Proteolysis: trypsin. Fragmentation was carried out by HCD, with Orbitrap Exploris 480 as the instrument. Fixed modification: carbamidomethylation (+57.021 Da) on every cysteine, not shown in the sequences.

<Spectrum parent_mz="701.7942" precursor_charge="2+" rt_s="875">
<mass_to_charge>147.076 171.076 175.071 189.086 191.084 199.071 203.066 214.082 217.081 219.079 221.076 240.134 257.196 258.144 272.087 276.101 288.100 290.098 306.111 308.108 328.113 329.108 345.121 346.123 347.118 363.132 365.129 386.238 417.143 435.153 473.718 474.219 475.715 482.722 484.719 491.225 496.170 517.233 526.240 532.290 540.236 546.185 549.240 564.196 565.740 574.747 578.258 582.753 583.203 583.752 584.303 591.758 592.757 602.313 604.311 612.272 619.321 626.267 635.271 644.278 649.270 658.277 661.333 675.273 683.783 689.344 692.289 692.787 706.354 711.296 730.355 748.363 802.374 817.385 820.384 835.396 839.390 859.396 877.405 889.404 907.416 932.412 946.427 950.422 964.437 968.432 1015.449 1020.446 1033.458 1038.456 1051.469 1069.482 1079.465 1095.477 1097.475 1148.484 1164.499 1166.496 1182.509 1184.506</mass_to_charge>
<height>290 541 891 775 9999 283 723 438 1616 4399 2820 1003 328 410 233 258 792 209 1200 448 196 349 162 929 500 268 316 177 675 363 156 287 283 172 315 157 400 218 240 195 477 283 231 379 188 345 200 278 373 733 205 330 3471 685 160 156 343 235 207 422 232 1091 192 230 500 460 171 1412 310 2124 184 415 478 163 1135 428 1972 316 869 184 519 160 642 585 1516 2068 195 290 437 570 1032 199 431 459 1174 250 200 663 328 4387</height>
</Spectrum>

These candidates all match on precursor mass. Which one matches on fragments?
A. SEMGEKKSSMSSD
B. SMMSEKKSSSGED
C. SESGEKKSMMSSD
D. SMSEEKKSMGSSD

Answer: D, SMSEEKKSMGSSD. The b and y ions that match come to 11 for A, 5 for B, 10 for C and 26 for D.

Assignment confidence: firm
Annotation: 147.076 internal SS-CO; 175.071 internal SS; 189.086 internal SE-CO; 191.084 a2; 199.071 internal SE-H2O; 203.066 y2-H2O; 217.081 internal SE; 219.079 b2; 221.076 y2; 240.134 internal EK-H2O; 257.196 internal KK; 258.144 internal EK; 276.101 internal SMG; 288.100 b3-H2O; 290.098 y3-H2O; 306.111 b3; 308.108 y3; 328.113 internal SEE-H2O; 346.123 internal SEE; 347.118 y4-H2O; 363.132 internal SMGS; 365.129 y4; 386.238 internal EKK; 417.143 b4-H2O; 435.153 b4; 474.219 internal SEEK; 475.715 y9-H2O²⁺; 484.719 y9²⁺; 496.170 y5; 540.236 y10-H2O²⁺; 546.185 b5-H2O; 549.240 y10²⁺; 564.196 b5; 582.753 b11-H2O²⁺; 583.203 y6; 583.752 y11-H2O²⁺; 591.758 b11²⁺; 592.757 y11²⁺; 626.267 b12-H2O²⁺; 635.271 b12²⁺; 649.270 y12-H2O²⁺; 658.277 y12²⁺; 692.289 b6; 692.787 parent-H2O²⁺; 711.296 y7; 802.374 b7-H2O; 820.384 b7; 839.390 y8; 889.404 b8-H2O; 907.416 b8; 950.422 y9-H2O; 968.432 y9; 1020.446 b9-H2O; 1038.456 b9; 1079.465 y10-H2O; 1095.477 b10; 1097.475 y10; 1164.499 b11-H2O; 1166.496 y11-H2O; 1182.509 b11; 1184.506 y11